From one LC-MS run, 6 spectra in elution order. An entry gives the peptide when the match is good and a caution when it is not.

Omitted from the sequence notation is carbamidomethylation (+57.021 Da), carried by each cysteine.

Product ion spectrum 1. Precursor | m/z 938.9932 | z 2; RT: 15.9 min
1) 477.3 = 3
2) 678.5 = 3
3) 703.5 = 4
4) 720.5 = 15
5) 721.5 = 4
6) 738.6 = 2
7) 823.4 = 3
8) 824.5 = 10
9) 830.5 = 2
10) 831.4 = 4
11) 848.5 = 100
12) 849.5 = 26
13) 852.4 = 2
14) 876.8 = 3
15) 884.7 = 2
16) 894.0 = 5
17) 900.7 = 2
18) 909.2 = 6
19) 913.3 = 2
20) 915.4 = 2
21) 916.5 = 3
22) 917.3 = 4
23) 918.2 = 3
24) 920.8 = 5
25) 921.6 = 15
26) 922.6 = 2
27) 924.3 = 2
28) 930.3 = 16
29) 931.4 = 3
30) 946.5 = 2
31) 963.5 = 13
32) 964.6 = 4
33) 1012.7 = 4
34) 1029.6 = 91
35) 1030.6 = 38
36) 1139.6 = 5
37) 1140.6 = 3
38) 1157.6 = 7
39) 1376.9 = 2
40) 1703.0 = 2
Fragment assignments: 848.5 y8 | 963.5 y9 +N(+0.98) | 1157.6 y11 +PP | 477.3 b4 | 720.5 b6 +SR | 1029.6 b9 +PPN(+0.98) | 1703.0 b16 | 830.5 y8-H2O | 831.4 y8-NH3 | 946.5 y9-NH3 | 1139.6 y11-H2O | 703.5 b6-NH3 | 1012.7 b9-NH3 | 930.3 prec-H2O²⁺ | 721.5 b6 M+1 | 849.5 y8 M+1 | 964.6 y9 M+1 | 1030.6 b9 M+1
Candidate sequences: {"LILHSRPPN(+0.98)GSCAGLQR": "90%"}
Backbone bonds with an ion: 5 of 16 | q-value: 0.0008

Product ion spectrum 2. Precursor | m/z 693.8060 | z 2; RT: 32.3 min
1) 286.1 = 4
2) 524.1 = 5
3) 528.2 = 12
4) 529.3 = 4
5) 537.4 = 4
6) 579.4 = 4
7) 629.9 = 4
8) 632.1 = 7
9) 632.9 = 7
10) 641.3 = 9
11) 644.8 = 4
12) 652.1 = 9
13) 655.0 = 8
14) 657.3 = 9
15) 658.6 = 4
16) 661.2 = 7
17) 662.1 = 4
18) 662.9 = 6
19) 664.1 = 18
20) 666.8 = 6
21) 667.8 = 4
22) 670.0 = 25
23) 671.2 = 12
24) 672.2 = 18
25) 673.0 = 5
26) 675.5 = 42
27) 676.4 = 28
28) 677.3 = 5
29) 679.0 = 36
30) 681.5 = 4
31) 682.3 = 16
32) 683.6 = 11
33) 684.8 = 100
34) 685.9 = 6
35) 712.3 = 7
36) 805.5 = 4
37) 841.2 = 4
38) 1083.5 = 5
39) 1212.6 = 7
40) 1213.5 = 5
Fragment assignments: -
Candidate sequences: no reliable match

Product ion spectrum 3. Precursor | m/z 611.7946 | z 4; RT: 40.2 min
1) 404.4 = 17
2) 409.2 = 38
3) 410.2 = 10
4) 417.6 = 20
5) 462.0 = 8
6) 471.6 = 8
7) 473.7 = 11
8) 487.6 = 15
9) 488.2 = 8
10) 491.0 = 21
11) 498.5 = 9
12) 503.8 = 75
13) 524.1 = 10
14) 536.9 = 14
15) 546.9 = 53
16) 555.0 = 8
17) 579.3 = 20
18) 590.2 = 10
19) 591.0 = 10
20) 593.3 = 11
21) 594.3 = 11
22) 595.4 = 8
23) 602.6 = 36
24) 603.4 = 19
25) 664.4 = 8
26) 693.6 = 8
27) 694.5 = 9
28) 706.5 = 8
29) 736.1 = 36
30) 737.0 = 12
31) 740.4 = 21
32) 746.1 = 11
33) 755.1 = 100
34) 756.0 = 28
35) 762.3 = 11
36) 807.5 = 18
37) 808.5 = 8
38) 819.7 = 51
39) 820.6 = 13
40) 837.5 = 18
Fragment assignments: -
Candidate sequences: no reliable match

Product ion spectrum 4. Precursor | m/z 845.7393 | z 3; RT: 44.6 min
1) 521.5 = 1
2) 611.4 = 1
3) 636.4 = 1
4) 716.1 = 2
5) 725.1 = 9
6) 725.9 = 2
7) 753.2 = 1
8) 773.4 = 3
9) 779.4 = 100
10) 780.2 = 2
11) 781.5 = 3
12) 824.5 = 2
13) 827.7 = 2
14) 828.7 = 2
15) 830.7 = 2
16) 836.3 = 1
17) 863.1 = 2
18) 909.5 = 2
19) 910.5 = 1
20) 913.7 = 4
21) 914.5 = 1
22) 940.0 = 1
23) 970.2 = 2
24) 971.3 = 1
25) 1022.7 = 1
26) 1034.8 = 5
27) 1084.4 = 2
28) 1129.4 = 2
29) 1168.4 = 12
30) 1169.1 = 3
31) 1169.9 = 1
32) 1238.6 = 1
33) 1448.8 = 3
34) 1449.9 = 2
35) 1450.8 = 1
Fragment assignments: 863.1 y15²⁺ | 913.7 y16²⁺ +T | 970.2 y17²⁺ +L | 1034.8 y18²⁺ +E | 1168.4 y21²⁺ +PAV | 779.4 y21³⁺
Candidate sequences: {"TVPAVELTDENDVSYHN(+0.98)GYLAAR": "55%", "TVPAVELTDEN(+0.98)DVSYHNGYLAAR": "10%", "something unlisted": "35%"}

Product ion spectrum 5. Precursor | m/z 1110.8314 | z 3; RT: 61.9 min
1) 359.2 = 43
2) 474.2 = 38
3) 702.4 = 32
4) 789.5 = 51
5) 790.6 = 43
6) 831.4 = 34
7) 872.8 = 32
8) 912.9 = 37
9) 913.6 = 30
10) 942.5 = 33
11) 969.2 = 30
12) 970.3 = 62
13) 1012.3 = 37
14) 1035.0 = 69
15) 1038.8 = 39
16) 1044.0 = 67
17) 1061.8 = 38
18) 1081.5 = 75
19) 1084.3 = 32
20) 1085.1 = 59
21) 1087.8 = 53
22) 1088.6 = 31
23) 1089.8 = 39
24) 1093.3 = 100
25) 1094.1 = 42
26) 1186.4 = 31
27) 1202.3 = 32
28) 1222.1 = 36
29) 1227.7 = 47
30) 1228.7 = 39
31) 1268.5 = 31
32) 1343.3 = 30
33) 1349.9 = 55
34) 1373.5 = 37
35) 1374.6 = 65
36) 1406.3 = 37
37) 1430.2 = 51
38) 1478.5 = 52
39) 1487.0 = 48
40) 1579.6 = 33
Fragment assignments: 474.2 y4 | 702.4 y6 +VE | 789.5 y7 +S | 912.9 y17²⁺ | 970.3 y18²⁺ +D | 1044.0 y19²⁺ +F | 1093.3 y20²⁺ +V | 1186.4 y22²⁺ +SV | 359.2 y3 or b3 | 1487.0 y29²⁺ or b29²⁺
Candidate sequences: {"CVVNGTGAAESVVFDTANCN(+0.98)GTNTTSVEDALR": "55%", "CVVNGTGAAESVVFDTANCNGTN(+0.98)TTSVEDALR": "10%", "CVVNGTGAAESVVFDTAN(+0.98)CNGTNTTSVEDALR": "10%", "CVVN(+0.98)GTGAAESVVFDTANCNGTNTTSVEDALR": "5%", "something unlisted": "20%"}

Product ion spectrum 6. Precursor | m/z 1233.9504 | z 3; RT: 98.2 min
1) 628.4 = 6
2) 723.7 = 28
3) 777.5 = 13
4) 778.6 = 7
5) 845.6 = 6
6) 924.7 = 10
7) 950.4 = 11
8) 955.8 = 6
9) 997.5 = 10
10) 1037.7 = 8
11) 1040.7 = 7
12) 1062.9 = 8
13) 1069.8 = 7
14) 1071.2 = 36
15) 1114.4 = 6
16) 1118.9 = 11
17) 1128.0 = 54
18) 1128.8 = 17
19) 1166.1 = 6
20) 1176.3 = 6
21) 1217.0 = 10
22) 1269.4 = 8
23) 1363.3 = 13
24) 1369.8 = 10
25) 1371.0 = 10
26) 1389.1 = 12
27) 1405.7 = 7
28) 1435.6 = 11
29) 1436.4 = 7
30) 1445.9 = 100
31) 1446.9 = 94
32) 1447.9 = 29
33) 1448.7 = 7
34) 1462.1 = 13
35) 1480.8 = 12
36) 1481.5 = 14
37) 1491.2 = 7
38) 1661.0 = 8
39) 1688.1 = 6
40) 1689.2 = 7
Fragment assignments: 777.5 y7 | 924.7 y8 +F | 1037.7 y9 +L | 1445.9 y13 | 723.7 y13²⁺ | 1688.1 y15 +EL | 1166.1 y21²⁺ | 1040.7 b8 | 1369.8 b11 +DVD | 1071.2 b18²⁺ | 1128.0 b19²⁺ +L | 1176.3 b20²⁺ +P | 1462.1 b25²⁺ | 997.5 b17-H2O²⁺ | 1481.5 b26-H2O²⁺ | 1118.9 b19-H2O²⁺ or y10-H2O | 778.6 y7 M+1 | 1371.0 b11 M+1 | 1446.9 y13 M+1 | 1689.2 y15 M+1
Candidate sequences: {"TMEWIELHDVDPETMALELPPDVLFGPLEFSK selected as M+1": "90%"}
Backbone bonds with an ion: 9 of 31 | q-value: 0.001

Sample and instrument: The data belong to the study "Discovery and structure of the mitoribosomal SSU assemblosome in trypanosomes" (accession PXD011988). This one is from Trypanosoma brucei brucei TREU927. Enzyme: trypsin. The spectra were recorded on LTQ Orbitrap Elite. Fragments were measured at unit resolution, so match them within 0.5 m/z.